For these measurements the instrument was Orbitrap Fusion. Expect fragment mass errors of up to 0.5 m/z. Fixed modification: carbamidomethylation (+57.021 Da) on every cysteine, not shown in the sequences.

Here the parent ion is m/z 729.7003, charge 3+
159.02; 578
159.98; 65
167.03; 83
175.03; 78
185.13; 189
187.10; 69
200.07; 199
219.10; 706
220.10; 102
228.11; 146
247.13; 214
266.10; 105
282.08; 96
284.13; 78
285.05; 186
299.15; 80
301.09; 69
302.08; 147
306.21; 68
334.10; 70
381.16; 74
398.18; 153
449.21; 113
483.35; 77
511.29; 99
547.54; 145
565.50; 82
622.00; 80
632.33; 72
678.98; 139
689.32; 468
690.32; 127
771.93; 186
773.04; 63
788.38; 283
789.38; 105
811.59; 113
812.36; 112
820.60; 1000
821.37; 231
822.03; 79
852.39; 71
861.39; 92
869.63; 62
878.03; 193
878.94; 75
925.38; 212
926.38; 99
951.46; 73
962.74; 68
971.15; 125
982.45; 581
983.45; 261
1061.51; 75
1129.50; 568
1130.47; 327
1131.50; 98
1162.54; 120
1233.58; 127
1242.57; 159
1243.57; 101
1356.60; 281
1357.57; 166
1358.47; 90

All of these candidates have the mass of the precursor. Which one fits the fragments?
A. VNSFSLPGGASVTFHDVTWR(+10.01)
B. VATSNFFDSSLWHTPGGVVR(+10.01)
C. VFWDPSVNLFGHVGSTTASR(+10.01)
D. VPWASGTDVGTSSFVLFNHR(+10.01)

Option C, VFWDPSVNLFGHVGSTTASR(+10.01).

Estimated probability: 99%
Peak identities: {"y1": 185.13, "y6": 632.33, "y7": 689.32, "y8": 788.38, "y9": 925.38, "y10": 982.45, "y11": 1129.50, "y11++": 565.50, "y12": 1242.57, "y12++": 622.00, "y13": 1356.60, "y13++": 678.98, "y15++": 771.93, "y16++": 820.60, "y16+++": 547.54, "y17++": 878.03, "y18++": 971.15, "b2": 247.13, "b15++": 822.03, "y1-H2O": 167.03, "y16-H2O++": 811.59, "a2": 219.10, "immonium W": 159.02, "y7 isotope": 690.32, "y8 isotope": 789.38, "y9 isotope": 926.38, "y10 isotope": 983.45, "y11 isotope": 1130.47, "y12 isotope": 1243.57, "y13 isotope": 1357.57}